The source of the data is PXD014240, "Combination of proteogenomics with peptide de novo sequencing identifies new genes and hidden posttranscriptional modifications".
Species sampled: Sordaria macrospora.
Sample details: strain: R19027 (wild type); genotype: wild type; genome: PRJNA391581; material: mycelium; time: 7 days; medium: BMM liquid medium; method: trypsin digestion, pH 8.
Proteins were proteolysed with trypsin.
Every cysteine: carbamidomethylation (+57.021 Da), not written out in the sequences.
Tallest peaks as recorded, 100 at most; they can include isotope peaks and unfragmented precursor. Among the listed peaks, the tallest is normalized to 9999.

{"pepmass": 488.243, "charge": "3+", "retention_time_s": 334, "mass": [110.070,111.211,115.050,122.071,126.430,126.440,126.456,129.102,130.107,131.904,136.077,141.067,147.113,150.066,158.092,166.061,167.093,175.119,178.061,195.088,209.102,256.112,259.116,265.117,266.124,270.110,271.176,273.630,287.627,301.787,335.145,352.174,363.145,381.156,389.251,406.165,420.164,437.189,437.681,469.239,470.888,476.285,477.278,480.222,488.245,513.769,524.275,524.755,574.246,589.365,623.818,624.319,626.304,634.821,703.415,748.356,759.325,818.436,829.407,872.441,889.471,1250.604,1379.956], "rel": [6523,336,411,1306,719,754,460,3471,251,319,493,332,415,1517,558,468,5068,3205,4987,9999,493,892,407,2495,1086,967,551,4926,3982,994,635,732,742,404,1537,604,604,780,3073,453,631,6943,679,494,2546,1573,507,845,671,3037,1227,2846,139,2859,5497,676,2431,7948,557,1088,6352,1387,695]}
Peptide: GHANGHADNLSTLR
Assignment confidence: almost certain, 99%
Also possible: n/a
Molecular formula: C59H95N23O21; Theoretical neutral mass: 1461.7073 Da; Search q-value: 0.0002; Organism: Sordaria macrospora; Observed mass: 1461.707 Da; Termini: one end was not made by the enzyme; Order taken from the database: N4-G5, T12-L13
Identified fragments: b2 195.088, y7 818.436, y4 476.285, imm(H) 110.070, y8 889.471, y6 703.415, a2 167.093, b6 2+ 287.627, y1 175.119, b9 2+ 437.681, y5 589.365, y12 2+ 634.821, parent 3+ 488.245, y9 2+ 513.769, y3 389.251, y8-NH3 872.441, b3 266.124, b5 437.189, b4-NH3 363.145, b6 574.246, b5-NH3 420.164, y1-NH3 158.092, y2-NH3 271.176, internal HA 209.102, y13 3+ 469.239, y12-NH3 2+ 626.304